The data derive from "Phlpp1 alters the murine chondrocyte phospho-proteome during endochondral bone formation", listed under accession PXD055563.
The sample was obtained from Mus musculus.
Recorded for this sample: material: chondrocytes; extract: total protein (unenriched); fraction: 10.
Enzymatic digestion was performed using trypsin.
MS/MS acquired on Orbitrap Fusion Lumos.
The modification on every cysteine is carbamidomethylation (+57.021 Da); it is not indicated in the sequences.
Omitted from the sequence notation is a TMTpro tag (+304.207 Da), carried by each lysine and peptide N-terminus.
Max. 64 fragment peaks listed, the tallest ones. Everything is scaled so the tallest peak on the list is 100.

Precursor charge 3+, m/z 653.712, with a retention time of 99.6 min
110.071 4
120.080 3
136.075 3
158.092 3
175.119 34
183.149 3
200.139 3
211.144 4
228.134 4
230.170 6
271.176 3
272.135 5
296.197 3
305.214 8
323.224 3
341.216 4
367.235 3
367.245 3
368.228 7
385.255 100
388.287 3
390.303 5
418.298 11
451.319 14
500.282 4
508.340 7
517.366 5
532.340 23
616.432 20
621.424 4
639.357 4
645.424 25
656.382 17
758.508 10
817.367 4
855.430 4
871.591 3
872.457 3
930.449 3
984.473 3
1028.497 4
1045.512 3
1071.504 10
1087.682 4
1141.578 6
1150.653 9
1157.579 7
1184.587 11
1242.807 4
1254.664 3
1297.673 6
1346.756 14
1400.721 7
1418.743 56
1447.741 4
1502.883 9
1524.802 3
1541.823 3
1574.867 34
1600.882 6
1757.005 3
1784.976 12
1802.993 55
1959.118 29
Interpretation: INIILSETDRDPLR 0.99
Modifications: only the fixed ones
Calculated monoisotopic mass: 1958.1121 Da
Backbone bonds with an ion: 10 of 13
Source protein: NIF3-like protein 1 (Nif3l1, Q9EQ80)
Observed mass: 1958.114 Da
Residues the ladder does not order: S6-E7, T8-D9, P12-L13
Fragment matches: 158.092 (y(1)-NH3); 175.119 (y(1)); 183.149 (internal PL-CO); 200.139 (internal NI-CO); 211.144 (internal PL); 228.134 (internal NI); 271.176 (y(2)-NH3); 272.135 (internal DR); 305.214 (intact tag); 341.216 (internal NII); 367.245 (y(3)-H2O); 368.228 (y(3)-NH3); 385.255 (y(3)); 390.303 (a(1)); 418.298 (b(1)); 500.282 (y(4)); 532.340 (b(2)); 639.357 (y(5)-NH3); 645.424 (b(3)); 656.382 (y(5)); 758.508 (b(4)); 855.430 (y(7)-NH3); 871.591 (b(5)); 872.457 (y(7)); 984.473 (y(8)-NH3); 1071.504 (y(9)-NH3); 1184.587 (y(10)-NH3); 1297.673 (y(11)-NH3); 1524.802 (y(13)-NH3); 1541.823 (y(13)); 1574.867 (b(11)); 1959.118 (p)